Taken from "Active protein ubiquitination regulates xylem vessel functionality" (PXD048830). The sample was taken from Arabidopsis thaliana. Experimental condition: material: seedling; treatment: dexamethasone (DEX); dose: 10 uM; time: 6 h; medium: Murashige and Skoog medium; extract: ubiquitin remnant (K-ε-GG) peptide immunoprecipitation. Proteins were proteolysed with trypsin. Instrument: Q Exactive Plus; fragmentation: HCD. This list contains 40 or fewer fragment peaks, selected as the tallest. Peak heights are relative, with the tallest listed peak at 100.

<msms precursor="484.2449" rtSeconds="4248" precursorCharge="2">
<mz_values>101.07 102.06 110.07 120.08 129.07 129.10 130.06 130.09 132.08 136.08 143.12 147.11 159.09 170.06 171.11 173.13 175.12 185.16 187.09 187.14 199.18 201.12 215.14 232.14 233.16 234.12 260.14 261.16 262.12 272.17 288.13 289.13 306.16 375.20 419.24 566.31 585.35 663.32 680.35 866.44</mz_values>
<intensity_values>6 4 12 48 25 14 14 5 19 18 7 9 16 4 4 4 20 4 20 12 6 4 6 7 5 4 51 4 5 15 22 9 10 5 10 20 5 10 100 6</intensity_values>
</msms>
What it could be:
1) TWNFIMR [99%]
Chemical formula: C45H66N12O10S | Matched intensity: 61% | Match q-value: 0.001 | Precursor neutral mass: 966.475 Da
Peak annotations: 120.08 = F immonium | 159.09 = W immonium | 175.12 = y(1) | 233.16 = internal-FI-CO | 234.12 = internal-NF-CO | 260.14 = a(2) | 261.16 = internal-FI | 262.12 = internal-NF | 288.13 = b(2) | 289.13 = y(2)-NH3 | 306.16 = y(2) | 375.20 = internal-NFI | 419.24 = y(3) | 566.31 = y(4) | 663.32 = y(5)-NH3 | 680.35 = y(5) | 866.44 = y(6)